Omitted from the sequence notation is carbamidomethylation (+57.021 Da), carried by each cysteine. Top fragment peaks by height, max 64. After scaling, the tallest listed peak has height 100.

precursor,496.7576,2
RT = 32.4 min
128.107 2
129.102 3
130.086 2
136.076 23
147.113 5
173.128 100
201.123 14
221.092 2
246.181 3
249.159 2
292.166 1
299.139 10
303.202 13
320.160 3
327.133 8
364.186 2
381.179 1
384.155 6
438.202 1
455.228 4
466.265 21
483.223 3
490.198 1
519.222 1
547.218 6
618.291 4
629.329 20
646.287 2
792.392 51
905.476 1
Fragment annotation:
mz,ion
129.102,y1-H2O
130.086,y1-NH3
136.076,imm(Y)
147.113,y1
173.128,a2
201.123,b2
221.092,int. YG
246.181,y2
299.139,int. YY-CO
303.202,y3
320.160,int. YGV
327.133,int. YY
364.186,b3
384.155,int. YYG
466.265,y4
483.223,int. YYGV
490.198,int. YYY
547.218,int. YYYG
629.329,y5
792.392,y6
905.476,y7
Call: SLYYYGVK
How sure: 99%
PTMs: none
Elemental formula: C49H69N9O13
Explained intensity: 94%
Bonds covered: 7 of 7
Precursor neutral mass: 991.501 Da
Order taken from the database: none

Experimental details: Conditions of this sample: run type: standard. The technique used to fragment the peptides was HCD. Origin: chemical peptide synthesis.